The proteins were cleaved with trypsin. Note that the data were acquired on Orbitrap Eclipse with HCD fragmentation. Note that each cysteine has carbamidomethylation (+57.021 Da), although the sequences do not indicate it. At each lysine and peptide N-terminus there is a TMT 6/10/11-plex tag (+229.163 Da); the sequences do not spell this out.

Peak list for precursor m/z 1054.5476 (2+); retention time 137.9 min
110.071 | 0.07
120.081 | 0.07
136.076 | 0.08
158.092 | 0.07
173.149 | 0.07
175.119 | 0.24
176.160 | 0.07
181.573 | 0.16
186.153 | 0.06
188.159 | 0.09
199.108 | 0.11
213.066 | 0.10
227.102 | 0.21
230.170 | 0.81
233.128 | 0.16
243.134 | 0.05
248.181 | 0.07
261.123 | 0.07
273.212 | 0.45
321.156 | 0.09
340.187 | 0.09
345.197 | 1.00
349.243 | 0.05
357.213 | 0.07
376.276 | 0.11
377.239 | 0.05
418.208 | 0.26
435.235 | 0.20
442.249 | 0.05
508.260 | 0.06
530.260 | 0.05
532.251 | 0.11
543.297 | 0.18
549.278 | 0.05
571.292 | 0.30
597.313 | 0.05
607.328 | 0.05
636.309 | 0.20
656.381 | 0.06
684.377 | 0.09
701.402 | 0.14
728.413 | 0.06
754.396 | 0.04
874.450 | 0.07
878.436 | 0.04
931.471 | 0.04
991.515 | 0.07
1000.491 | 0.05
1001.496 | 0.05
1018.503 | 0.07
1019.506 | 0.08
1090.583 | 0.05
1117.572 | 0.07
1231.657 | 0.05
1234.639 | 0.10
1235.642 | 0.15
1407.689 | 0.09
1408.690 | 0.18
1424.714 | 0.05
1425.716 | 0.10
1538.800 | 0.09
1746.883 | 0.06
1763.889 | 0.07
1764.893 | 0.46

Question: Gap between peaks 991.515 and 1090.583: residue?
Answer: Subtraction gives 99.068, which matches the residue mass of valine (V) (99.068).

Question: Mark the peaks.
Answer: 136.076 [immonium Y] | 158.092 [y(1)-17] | 175.119 [y(1)] | 199.108 [int. PE-28] | 227.102 [int. PE] | 230.170 [cleaved tag] | 233.128 [int. PY-28] | 243.134 [int. EL] | 261.123 [int. PY] | 321.156 [y(2)-17] | 340.187 [int. PEL] | 345.197 [b(1)] | 357.213 [int. GSVL] | 418.208 [y(3)-17] | 435.235 [y(3)] | 442.249 [b(2)] | 530.260 [int. PELW[Trp->Kynurenin]] | 532.251 [y(4)-17] | 543.297 [a(3)] | 549.278 [y(4)] | 571.292 [b(3)] | 636.309 [y(5)] | 656.381 [a(4)] | 684.377 [b(4)] | 874.450 [b(5)] | 878.436 [y(7)] | 931.471 [b(6)] | 991.515 [y(8)] | 1000.491 [b(7)-18] | 1001.496 [b(7)-18 isotope] | 1018.503 [b(7)] | 1019.506 [b(7) isotope] | 1090.583 [y(9)] | 1117.572 [b(8)] | 1234.639 [y(11)] | 1235.642 [y(11) isotope] | 1407.689 [y(12)-17] | 1424.714 [y(12)] | 1763.889 [y(15)]

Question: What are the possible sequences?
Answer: DPELW[Trp->Kynurenin]GSVLLESNPYR
Estimated confidence: 90%
Not ruled out: none

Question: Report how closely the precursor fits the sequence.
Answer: By calculation the m/z is 1054.5467, which means an error of +0.8 ppm.

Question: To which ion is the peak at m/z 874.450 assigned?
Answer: The ion at m/z 874.450 is b(5), corresponding to the first 5 residues (DPELW), charge 1+.

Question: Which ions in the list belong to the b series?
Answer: b1, b2, b3, b4, b5, b6, b7 and b8.